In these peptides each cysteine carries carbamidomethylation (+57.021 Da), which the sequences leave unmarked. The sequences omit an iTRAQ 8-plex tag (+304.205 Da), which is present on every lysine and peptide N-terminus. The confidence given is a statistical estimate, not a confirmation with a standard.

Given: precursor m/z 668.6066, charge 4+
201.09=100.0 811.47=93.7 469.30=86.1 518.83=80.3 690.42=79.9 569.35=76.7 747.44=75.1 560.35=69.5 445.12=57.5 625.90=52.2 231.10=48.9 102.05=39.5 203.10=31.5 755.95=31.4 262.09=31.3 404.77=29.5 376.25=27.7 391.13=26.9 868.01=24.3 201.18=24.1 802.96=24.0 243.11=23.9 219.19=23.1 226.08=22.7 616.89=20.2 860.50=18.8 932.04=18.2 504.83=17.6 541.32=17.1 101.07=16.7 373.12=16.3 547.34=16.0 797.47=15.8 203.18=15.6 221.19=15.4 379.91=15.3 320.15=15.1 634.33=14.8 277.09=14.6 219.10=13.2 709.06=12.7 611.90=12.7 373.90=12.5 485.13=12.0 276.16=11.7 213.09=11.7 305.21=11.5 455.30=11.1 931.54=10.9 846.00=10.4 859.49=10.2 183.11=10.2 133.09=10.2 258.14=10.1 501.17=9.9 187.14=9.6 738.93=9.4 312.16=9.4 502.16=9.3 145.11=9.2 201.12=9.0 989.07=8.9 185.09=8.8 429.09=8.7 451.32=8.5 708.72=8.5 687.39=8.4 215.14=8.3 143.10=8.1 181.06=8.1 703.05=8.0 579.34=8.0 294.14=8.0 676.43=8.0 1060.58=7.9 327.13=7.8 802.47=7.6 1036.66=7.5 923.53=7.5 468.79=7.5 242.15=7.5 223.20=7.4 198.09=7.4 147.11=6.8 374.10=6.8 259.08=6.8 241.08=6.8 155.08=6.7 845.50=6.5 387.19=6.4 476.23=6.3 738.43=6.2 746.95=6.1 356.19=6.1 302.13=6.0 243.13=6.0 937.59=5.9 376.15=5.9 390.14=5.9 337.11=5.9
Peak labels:
- y2-H2O+, 201.09
- b9++, 811.47
- b3++, 469.30
- b4++, 518.83
- b7++, 690.42
- b5++, 569.35
- b8++, 747.44
- b5-H2O++, 560.35
- b6++, 625.90
- internal TE, 231.10
- imm E, 102.05
- internal TE-CO, 203.10
- internal NM[Oxidation], 262.09
- b2++, 404.77
- b1+, 376.25
- internal NM[Oxidation]E, 391.13
- b10++, 868.01
- b9-NH3++, 802.96
- internal NQ, 243.11
- b6-H2O++, 616.89
- b11++, 932.04
- imm Q, 101.07
- internal NM[Oxidation]E-H2O, 373.12
- y3+, 320.15
- internal M[Oxidation]E, 277.09
- y2+, 219.10
- internal TE-H2O, 213.09
- cleaved tag, 305.21
- b10-NH3++, 859.49
- internal VT-H2O, 183.11
- internal TL-CO, 187.14
- b8-NH3++, 738.93
- internal VT, 201.12
- b12++, 989.07
- internal TL, 215.14
- b9-H2O++, 802.47
- b4+, 1036.66
- b11-NH3++, 923.53
- internal QL, 242.15
- internal M[Oxidation]E-H2O, 259.08
- b8-H2O++, 738.43
- internal NQL, 356.19
- y3-H2O+, 302.13
- internal LE, 243.13
- b3+, 937.59
- internal M[Oxidation]EV, 376.15
- internal QNM[Oxidation], 390.14
ID: AKEVTLENQLQNM[Oxidation]EVTEA (confidence 0.99)
Mods: oxidation on M13 | Molecular formula: C99[13C]14H191N29[15N]2O40S | Monoisotopic mass: 2670.3996 Da | Precursor mass error: -0.9 ppm | Matched intensity: 67% | Protein: Serine--tRNA ligase, cytoplasmic (Sars1, Q6P799) | Position in protein: 495-512 | Precursor neutral mass: 2670.397 Da

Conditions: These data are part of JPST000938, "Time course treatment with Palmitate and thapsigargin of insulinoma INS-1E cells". The sample was obtained from Rattus rattus. Experimental condition: material: INS-1E insulinoma cells; strain: INS-1E. Protease for the digest: trypsin. The peptide ions were fragmented by HCD; the mass spectrometer was LTQ Orbitrap Velos.